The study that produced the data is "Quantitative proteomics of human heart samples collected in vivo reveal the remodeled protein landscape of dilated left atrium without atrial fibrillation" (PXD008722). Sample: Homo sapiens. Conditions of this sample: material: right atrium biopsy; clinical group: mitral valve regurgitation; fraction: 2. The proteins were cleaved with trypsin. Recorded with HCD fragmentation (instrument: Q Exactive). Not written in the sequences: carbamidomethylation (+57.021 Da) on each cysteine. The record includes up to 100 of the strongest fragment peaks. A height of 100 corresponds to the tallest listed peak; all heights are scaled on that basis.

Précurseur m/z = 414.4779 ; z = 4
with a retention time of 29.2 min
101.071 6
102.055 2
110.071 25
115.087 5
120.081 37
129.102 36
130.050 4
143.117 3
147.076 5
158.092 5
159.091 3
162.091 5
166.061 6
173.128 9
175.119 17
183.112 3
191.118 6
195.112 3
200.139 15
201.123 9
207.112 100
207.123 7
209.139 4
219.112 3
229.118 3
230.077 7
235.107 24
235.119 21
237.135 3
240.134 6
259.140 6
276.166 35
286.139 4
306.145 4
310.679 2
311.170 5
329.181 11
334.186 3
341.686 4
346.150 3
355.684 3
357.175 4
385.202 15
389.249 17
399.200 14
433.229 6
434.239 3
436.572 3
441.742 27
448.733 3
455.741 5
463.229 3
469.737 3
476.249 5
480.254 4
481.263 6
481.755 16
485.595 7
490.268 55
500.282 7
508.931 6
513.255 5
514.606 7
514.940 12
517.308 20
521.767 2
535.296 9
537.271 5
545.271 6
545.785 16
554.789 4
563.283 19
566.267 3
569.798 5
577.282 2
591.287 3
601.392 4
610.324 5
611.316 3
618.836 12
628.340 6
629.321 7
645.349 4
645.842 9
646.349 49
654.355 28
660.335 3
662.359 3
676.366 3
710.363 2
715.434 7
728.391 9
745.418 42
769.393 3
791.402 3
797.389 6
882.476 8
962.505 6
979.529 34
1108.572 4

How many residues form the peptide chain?
Peptide length = 14 residues.

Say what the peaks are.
{"y1 +R": 175.12, "y2 +T": 276.17, "y3 +I": 389.25, "y4 +Q": 517.31, "y5 +E": 646.35, "y6 +V": 745.42, "y7 +H": 882.48, "y7++": 441.74, "y8 +P": 979.53, "y8++": 490.27, "y9 +E": 1108.57, "y9++": 554.79, "y10++ +K": 618.84, "y11++ +A": 654.36, "y11+++": 436.57, "y12+++ +F": 485.60, "y13+++ +S": 514.61, "b2 +IS": 201.12, "b6": 676.37, "b8++ +PH": 455.74, "b10++ +VE": 569.80, "y1-NH3": 158.09, "y2-NH3": 259.14, "y4-NH3": 500.28, "y5-H2O": 628.34, "y5-NH3": 629.32, "y6-NH3": 728.39, "y7-NH3++": 433.23, "y8-NH3": 962.51, "y8-H2O++": 481.26, "y8-NH3++": 481.76, "y9-H2O++": 545.79, "y10-NH3++": 610.32, "y11-H2O++": 645.35, "y11-NH3++": 645.84, "b2-H2O": 183.11, "a2": 173.13, "FA-CO internal": 191.12, "AK internal": 200.14, "SF-CO internal": 207.11, "PH-CO internal": 207.12, "HV-CO internal": 209.14, "FA internal": 219.11, "VE internal": 229.12, "SF internal": 235.11, "PH internal": 235.12, "HV internal": 237.14, "SFA internal": 306.15, "AKE-H2O internal": 311.17, "AKE internal": 329.18, "PHV internal": 334.19, "VEQ internal": 357.18, "SFAK internal": 434.24, "EPHV internal": 463.23, "FAKE internal": 476.25, "PHVEQ internal": 591.29, "immonium Q": 101.07, "immonium E": 102.06, "immonium H": 110.07, "immonium F": 120.08, "y13+++ M+1": 514.94}

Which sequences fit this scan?
ISFAKEPHVEQITR - 0.99